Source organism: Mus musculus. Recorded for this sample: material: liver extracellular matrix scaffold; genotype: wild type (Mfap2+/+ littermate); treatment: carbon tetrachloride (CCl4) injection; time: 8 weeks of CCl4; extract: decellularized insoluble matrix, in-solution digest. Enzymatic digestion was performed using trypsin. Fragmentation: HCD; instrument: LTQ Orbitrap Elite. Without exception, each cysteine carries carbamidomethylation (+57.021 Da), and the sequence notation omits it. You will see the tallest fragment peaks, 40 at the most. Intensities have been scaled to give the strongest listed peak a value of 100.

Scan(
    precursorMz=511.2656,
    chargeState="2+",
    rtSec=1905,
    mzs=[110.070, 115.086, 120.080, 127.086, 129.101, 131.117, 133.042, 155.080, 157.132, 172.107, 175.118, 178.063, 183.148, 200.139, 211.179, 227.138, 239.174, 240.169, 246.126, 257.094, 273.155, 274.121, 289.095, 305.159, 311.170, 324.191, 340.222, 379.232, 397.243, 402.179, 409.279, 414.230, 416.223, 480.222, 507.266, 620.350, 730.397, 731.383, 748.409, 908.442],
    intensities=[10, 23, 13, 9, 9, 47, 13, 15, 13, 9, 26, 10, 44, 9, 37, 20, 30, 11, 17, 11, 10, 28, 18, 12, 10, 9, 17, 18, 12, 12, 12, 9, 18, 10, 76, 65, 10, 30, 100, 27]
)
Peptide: LCQIGQFR
Match confidence: medium
Runners-up: LCQLGQFR [very low]
Leucine and isoleucine cannot be told apart here.
Explained peaks (first sequence): y6 748.41, y4 507.27, y5 620.35, y6-NH3 731.38, b2 274.12, y7 908.44, y1 175.12, int CQ 289.10, a2 246.13, Imm-C(cam) 133.04, Imm-F 120.08, y2-NH3 305.16, b3 402.18